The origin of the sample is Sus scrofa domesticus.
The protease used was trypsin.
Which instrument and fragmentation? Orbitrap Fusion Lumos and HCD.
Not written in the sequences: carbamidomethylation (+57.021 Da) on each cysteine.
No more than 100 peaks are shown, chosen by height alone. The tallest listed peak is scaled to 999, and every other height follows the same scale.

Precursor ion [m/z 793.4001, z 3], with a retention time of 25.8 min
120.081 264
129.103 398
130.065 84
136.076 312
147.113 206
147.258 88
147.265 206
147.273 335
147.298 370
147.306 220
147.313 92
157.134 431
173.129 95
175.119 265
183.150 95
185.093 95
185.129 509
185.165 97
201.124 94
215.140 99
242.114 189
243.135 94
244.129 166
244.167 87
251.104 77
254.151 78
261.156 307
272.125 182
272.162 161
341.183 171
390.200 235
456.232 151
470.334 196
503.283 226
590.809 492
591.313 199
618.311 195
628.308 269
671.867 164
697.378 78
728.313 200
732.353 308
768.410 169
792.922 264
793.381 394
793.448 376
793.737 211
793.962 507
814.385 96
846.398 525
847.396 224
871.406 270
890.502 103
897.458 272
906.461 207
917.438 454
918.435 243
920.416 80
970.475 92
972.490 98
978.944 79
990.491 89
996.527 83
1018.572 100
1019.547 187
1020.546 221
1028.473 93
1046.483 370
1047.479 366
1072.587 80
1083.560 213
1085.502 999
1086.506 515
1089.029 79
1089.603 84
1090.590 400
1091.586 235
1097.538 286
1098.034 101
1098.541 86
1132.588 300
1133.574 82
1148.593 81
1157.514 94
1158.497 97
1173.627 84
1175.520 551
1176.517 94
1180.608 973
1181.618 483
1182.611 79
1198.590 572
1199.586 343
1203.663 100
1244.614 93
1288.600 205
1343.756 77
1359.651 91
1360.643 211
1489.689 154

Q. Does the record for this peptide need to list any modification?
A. No.

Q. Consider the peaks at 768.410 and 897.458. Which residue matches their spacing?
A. The observed gap, 129.048, agrees with the residue mass of glutamate (E), 129.043.

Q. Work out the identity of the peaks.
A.
175.119 y_1
456.232 y_4
697.378 y_6
768.410 y_7
897.458 y_8
996.527 y_9
1083.560 y_10
1180.608 y_11
590.809 y_11++
628.308 b_6
814.385 b_7
871.406 b_8
970.475 b_9
1085.502 b_10
1198.590 b_11
990.491 b_19++
120.081 b_2-NH3++
272.125 internal VDG
591.313 y_11++ M+1
1086.506 b_10 M+1
1181.618 y_11 M+1
1182.611 y_11 M+2
1199.586 b_11 M+1

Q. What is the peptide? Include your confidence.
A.
#1 RVDGAEWGVDLPSVEAQLGSHR: 99%
Probably co-isolated: LASYLDKVQALEEANNDLENK [z=3] - y_1 147.113, b_2 185.129, y_2 261.156, b_3 272.162, y_3 390.200, y_4 503.283, y_5 618.311, y_6 732.353, y_7 846.398, b_8 890.502, y_8 917.438, y_9 1046.483, b_10 1089.603, y_10 1175.520, y_11 1288.600, y_12 1359.651